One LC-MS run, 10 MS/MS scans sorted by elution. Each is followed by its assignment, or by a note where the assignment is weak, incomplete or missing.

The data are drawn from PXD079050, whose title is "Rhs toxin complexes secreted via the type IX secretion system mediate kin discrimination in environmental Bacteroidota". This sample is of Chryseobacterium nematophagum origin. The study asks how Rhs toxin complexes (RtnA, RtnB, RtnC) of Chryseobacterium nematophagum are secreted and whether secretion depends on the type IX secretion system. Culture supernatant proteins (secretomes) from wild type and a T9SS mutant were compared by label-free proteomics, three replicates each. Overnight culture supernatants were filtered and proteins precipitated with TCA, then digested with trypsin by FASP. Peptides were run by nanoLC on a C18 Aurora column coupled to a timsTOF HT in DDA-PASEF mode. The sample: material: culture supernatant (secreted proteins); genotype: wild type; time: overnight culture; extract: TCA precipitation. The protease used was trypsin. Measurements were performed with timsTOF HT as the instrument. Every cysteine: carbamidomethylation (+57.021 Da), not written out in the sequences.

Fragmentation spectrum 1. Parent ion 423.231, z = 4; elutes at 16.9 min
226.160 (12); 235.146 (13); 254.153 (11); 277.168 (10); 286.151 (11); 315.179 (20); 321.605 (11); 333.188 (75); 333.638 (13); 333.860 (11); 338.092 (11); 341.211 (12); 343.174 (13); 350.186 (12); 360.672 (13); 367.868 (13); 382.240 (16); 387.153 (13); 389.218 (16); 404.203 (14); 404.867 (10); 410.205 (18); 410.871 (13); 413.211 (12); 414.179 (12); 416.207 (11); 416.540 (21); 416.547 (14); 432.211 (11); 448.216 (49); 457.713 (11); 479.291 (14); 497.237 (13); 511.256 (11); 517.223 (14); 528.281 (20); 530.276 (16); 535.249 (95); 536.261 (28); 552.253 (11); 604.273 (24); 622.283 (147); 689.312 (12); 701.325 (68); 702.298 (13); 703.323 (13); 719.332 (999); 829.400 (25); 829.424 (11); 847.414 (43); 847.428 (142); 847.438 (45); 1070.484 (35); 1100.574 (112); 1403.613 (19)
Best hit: no confident match

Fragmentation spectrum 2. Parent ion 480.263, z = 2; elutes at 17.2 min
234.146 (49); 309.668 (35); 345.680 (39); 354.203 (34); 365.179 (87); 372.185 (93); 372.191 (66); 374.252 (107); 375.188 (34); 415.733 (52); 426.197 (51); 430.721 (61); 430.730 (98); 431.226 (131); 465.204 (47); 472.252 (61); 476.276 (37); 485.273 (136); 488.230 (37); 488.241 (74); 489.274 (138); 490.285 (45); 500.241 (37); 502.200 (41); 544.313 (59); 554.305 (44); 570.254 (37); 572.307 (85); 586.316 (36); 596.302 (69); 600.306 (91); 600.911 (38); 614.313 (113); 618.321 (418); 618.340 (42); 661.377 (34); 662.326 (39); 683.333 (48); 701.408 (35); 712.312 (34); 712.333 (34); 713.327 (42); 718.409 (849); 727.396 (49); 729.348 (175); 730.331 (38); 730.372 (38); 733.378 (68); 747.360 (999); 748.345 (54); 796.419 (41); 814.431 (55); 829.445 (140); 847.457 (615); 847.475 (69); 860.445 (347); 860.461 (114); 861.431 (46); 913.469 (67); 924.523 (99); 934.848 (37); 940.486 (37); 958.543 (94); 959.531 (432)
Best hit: no peptide assigned

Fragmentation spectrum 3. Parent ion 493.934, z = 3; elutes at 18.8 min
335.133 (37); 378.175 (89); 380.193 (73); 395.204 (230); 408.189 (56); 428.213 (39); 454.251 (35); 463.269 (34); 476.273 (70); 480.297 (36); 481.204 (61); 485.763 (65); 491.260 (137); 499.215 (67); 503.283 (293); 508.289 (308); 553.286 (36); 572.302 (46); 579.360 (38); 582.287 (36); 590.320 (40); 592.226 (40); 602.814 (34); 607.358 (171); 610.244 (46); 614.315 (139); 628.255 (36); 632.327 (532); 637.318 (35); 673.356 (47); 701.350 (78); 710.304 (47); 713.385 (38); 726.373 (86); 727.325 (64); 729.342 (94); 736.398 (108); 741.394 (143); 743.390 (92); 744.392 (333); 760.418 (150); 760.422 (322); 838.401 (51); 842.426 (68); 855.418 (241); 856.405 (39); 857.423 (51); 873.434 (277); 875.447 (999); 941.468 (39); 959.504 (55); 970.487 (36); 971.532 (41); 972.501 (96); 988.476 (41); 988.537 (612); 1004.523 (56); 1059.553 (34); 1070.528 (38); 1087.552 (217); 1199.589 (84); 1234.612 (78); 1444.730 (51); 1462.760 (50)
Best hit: no reliable match

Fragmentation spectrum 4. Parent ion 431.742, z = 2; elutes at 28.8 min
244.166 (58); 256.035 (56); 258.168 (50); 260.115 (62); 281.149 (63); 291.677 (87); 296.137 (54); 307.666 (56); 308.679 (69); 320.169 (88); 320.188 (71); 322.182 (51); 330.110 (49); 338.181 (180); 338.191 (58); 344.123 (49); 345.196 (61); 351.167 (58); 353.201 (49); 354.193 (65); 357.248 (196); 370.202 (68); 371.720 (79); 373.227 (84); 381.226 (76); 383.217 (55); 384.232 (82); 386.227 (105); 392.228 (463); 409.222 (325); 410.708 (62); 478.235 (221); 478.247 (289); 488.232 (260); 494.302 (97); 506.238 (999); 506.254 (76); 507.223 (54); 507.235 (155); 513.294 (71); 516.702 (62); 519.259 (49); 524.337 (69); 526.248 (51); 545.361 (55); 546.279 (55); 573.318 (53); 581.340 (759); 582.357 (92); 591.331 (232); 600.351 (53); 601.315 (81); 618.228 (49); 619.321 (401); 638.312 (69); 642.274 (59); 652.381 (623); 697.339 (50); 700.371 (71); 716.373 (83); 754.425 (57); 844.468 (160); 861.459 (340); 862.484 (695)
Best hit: no peptide assigned

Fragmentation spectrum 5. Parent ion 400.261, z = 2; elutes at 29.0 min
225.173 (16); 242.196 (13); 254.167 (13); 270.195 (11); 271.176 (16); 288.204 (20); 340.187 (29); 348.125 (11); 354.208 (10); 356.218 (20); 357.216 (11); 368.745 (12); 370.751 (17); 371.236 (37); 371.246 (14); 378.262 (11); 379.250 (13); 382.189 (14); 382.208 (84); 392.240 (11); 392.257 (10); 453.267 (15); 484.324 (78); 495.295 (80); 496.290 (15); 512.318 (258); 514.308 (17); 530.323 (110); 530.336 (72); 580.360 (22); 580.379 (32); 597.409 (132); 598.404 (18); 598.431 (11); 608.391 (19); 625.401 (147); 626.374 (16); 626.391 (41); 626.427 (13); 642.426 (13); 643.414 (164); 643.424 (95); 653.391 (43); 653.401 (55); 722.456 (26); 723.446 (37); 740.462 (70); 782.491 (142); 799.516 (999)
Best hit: unidentified

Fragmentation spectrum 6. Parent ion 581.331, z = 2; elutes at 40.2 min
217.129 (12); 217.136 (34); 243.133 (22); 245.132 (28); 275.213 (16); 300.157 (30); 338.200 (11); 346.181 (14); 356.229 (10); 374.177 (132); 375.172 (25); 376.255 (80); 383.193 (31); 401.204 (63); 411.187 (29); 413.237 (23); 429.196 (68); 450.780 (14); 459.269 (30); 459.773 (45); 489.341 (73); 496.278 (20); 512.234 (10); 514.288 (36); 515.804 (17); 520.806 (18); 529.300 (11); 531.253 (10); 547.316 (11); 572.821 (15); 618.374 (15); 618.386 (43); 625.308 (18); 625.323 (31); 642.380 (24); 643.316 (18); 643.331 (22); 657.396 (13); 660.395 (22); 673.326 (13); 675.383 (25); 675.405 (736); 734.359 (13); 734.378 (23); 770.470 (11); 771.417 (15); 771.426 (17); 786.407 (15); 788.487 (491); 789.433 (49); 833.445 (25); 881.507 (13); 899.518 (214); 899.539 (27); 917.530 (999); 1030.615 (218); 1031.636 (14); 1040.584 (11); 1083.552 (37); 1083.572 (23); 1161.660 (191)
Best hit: no reliable match

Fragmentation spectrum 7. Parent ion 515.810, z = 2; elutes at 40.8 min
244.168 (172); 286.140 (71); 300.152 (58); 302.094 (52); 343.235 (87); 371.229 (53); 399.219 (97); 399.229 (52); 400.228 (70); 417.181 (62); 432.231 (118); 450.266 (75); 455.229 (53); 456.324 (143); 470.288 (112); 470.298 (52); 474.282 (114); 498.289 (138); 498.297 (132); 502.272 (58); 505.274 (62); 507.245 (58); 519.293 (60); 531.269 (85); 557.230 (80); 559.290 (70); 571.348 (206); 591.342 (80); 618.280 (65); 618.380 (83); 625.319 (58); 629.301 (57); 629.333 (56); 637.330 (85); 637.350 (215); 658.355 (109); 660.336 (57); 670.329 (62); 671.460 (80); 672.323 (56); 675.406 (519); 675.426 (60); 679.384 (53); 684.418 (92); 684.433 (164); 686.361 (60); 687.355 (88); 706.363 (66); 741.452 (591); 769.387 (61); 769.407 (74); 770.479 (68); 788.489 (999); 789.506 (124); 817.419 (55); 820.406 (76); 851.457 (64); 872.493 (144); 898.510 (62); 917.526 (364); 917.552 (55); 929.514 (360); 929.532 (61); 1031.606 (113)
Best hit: none found
Seems to contain ions of: TGMGIDLVPK, charge 2, m/z 515.78; its peaks: y3 343.235, y5 571.348, y6 684.433, y7 741.452, y8 872.493, y9 929.514

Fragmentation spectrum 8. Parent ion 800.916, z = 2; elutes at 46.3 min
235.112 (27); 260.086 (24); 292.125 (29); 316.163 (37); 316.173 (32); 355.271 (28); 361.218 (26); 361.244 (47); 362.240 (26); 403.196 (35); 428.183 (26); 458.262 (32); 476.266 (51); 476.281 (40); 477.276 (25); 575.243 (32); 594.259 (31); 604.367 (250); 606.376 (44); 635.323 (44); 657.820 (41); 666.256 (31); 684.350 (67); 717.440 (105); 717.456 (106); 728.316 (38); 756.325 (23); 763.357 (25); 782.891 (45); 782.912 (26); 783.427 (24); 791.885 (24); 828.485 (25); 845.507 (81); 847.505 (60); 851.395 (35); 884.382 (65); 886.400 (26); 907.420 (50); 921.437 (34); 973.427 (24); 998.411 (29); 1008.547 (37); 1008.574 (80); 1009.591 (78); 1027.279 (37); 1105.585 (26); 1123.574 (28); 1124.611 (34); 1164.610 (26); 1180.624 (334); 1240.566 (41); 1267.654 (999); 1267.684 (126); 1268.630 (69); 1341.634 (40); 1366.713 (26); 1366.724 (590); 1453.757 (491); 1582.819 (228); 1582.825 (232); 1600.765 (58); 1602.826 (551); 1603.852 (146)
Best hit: unassigned

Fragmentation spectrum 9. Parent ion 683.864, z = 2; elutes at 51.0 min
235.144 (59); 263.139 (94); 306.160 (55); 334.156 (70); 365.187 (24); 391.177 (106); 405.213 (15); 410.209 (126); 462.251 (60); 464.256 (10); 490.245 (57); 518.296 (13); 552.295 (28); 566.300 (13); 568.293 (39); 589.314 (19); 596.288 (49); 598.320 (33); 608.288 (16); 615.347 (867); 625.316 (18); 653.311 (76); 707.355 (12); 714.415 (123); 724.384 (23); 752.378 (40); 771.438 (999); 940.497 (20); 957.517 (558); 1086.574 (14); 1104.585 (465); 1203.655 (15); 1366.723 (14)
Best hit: unassigned

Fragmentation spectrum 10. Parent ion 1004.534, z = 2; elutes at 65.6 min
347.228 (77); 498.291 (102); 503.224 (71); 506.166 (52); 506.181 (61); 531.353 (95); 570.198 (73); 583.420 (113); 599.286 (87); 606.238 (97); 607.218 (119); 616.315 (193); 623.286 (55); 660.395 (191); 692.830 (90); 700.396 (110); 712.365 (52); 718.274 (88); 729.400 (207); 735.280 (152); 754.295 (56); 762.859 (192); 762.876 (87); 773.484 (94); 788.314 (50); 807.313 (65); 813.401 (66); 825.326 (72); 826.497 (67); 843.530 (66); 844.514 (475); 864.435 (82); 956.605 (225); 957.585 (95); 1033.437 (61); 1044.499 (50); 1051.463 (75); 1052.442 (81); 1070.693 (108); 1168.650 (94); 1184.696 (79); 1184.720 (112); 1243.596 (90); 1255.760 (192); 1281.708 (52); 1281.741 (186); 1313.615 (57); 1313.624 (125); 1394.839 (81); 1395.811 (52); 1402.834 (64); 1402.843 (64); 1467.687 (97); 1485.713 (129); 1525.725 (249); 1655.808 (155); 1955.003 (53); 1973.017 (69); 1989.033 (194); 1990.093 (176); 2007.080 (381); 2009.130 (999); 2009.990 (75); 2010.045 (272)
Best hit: unknown